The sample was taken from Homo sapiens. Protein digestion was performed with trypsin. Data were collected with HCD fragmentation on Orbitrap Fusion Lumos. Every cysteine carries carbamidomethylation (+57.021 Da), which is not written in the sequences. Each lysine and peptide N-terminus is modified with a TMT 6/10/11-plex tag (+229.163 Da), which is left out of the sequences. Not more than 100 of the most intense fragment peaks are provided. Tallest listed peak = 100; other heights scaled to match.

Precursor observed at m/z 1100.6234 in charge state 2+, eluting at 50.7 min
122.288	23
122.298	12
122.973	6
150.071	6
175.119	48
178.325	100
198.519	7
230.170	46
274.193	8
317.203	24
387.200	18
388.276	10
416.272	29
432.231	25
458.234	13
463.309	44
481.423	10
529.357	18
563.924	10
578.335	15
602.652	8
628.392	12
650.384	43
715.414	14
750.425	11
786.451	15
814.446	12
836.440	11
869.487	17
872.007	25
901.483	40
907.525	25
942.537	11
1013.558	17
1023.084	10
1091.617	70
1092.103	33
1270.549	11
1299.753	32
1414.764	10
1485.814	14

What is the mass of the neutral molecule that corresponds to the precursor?
(m/z − 1.00728) × 2 = 2199.232 Da.

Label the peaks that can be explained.
  175.119 y1
  230.170 intact tag
  317.203 b1
  387.200 y3
  388.276 a2
  416.272 b2
  458.234 y4
  529.357 b3
  650.384 y10++
  715.414 b5
  786.451 b6
  814.446 y8
  836.440 y14++
  872.007 b13++
  901.483 b7
  907.525 b14++
  942.537 y16++
  1013.558 b16++
  1091.617 precursor-H2O++
  1092.103 precursor-NH3++
  1299.753 y10
  1414.764 y11
  1485.814 y12

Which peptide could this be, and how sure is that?
SVLGEADQKGSLVAPDR [0.99]

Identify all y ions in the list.
y1, y3, y4, y8, y10, y11, y12, y14 and y16.